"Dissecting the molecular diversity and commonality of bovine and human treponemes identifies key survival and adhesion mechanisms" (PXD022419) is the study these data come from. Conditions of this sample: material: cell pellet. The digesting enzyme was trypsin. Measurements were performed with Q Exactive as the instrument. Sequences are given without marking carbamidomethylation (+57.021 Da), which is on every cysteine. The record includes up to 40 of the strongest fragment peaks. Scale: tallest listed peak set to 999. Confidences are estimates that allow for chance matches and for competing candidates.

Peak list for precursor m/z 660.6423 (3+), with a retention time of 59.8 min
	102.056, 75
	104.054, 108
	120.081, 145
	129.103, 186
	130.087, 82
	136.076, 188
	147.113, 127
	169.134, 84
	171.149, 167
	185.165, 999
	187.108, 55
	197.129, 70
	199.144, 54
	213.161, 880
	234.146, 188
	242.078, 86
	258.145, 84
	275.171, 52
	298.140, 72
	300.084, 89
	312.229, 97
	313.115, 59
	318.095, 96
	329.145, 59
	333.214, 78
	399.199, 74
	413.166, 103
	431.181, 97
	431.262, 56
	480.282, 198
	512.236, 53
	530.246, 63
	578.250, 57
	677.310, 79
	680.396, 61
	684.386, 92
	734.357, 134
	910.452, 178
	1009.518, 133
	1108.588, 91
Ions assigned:
147.113: y1 +K
275.171: y2 +Q
734.357: y6
129.103: y1-H2O
130.087: y1-NH3
258.145: y2-NH3
242.078: b3-H2O
313.115: b4-H2O
102.056: immonium E
104.054: immonium M
Call: DGSAEMLIGGESVAQEMQK (prob. 0.60)
Observed mass: 1978.905 Da
Likely also present: VLVVDDSIFVSK (2+), giving b2 213.161, y2 234.146, b3 312.229, y3 333.214, y4 480.282, y6 680.396, y8 910.452, y9 1009.518, y10 1108.588